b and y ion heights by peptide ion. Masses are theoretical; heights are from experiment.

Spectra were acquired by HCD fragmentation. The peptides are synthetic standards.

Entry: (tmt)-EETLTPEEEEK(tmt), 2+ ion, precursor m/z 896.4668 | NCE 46
```
359.213/75.98 "b1"
376.276/36.01 "y1"
488.255/100.00 "b2"
505.318/16.00 "y2"
589.303/83.01 "b3"
634.361/9.00 "y3"
702.387/24.00 "b4"
763.404/6.00 "y4"
803.435/7.00 "b5"
892.446/2.00 "y5"
989.499/10.00 "y6"
1090.547/1.00 "y7"
```

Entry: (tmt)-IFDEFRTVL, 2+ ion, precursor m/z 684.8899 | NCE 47
```
132.102/5.00 "y1"
231.170/21.00 "y2"
343.254/75.98 "b1"
488.319/6.00 "y4"
490.323/23.00 "b2"
519.284/7.00 "b6^2"
569.808/1.00 "b7^2"
605.350/100.00 "b3"
619.343/1.00 "b8^2"
635.388/24.00 "y5"
734.392/52.00 "b4"
764.430/22.00 "y6"
879.457/4.00 "y7"
881.461/10.00 "b5"
1026.526/7.00 "y8"
```

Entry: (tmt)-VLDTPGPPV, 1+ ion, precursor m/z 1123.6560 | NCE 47
```
215.139/96.00 "y2"
312.192/39.99 "y3"
329.239/100.00 "b1"
369.213/2.00 "y4"
442.323/29.00 "b2"
557.350/91.99 "b3"
658.397/3.00 "b4"
```

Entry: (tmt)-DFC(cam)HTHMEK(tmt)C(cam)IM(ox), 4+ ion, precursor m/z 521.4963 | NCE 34
```
166.053/100.00 "y1"
279.137/16.00 "y2"
343.159/4.00 "b6^3"
345.197/36.01 "b1"
395.181/18.01 "b4^2"
429.853/20.00 "b8^3"
432.210/2.00 "y8^3"
445.705/29.00 "b5^2"
463.238/4.00 "y5^2"
492.266/14.00 "b2"
514.234/60.01 "b6^2"
548.939/97.02 "b9^3"
579.755/15.00 "b7^2"
580.263/8.00 "y11^3"
597.288/4.00 "y7^2"
602.283/89.01 "b10^3"
639.977/10.00 "b11^3"
644.276/25.00 "b8^2"
652.296/39.99 "b3"
789.355/16.00 "b4"
890.403/16.00 "b5"
```

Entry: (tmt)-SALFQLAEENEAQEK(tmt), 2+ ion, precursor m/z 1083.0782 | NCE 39
```
317.202/40.99 "b1"
376.276/58.01 "y1"
388.239/100.00 "b2"
501.323/96.00 "b3"
505.318/34.01 "y2"
633.377/23.00 "y3"
648.392/54.00 "b4"
704.414/28.00 "y4"
776.450/64.99 "b5"
833.457/9.00 "y5"
889.534/25.00 "b6"
947.500/13.00 "y6"
960.572/13.00 "b7"
1076.542/9.00 "y7"
1089.614/9.00 "b8"
1205.585/8.00 "y8"
1218.657/4.00 "b9"
1276.622/10.00 "y9"
1332.700/3.00 "b10"
1389.706/5.00 "y10"
1461.742/2.00 "b11"
1517.765/2.00 "y11"
1664.833/1.00 "y12"
```

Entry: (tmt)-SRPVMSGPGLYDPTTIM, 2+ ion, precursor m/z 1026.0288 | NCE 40
```
150.058/6.00 "y1"
263.142/8.00 "y2"
317.202/8.00 "b1"
473.303/17.00 "b2"
521.289/9.00 "b8^2"
549.800/72.02 "b9^2"
562.291/4.00 "y5"
606.342/39.99 "b10^2"
669.424/3.00 "b4"
687.874/16.00 "b11^2"
745.387/100.00 "b12^2"
793.914/2.00 "b13^2"
800.465/4.00 "b5"
887.497/6.00 "b6"
944.518/13.00 "b7"
1041.571/2.00 "b8"
1098.593/18.01 "b9"
1211.677/7.00 "b10"
1374.740/3.00 "b11"
1489.767/16.00 "b12"
```

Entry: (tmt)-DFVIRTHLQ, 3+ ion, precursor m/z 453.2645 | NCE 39
```
147.076/100.00 "y1"
260.160/11.96 "y2"
345.197/51.07 "b1"
430.763/40.21 "b5^2"
481.287/30.44 "b6^2"
492.266/51.07 "b2"
549.817/59.77 "b7^2"
591.334/42.38 "b3"
606.359/2.17 "b8^2"
704.418/17.40 "b4"
767.452/4.35 "y6"
961.567/3.26 "b6"
```

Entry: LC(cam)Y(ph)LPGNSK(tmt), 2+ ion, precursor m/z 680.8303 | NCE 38
```
274.122/31.01 "b2"
366.216/7.00 "y5^2"
376.276/9.00 "y1"
422.758/2.00 "y6^2"
463.308/11.00 "y2"
517.152/56.01 "b3"
577.351/6.00 "y3"
630.236/2.00 "b4"
634.372/12.00 "y4"
731.425/100.00 "y5"
844.509/7.00 "y6"
1087.539/2.00 "y7"
```

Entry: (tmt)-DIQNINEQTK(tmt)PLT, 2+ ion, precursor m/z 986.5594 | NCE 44
```
233.150/2.00 "y2"
330.202/2.00 "y3"
345.197/100.00 "b1"
458.281/29.00 "b2"
586.340/31.01 "b3"
687.460/5.00 "y4"
700.383/37.01 "b4"
788.508/2.00 "y5"
813.467/11.00 "b5"
814.464/2.00 "y12^2"
821.962/1.00 "b10^2"
927.510/8.00 "b6"
1056.552/6.00 "b7"
1184.611/3.00 "b8"
1285.659/2.00 "b9"
```

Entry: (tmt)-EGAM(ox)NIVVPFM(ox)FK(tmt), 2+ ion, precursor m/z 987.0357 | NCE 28
```
359.213/19.30 "b1"
376.276/21.06 "y1"
416.234/5.26 "b2"
487.271/14.04 "b3"
523.344/15.78 "y2"
634.307/7.02 "b4"
670.380/5.26 "y3"
748.350/8.77 "b5"
817.448/1.75 "y4"
861.434/28.08 "b6"
914.501/100.00 "y5"
960.502/33.33 "b7"
1013.569/19.30 "y6"
1059.571/63.13 "b8"
1112.638/15.78 "y7"
1303.692/1.75 "b10"
1339.765/1.75 "y9"
```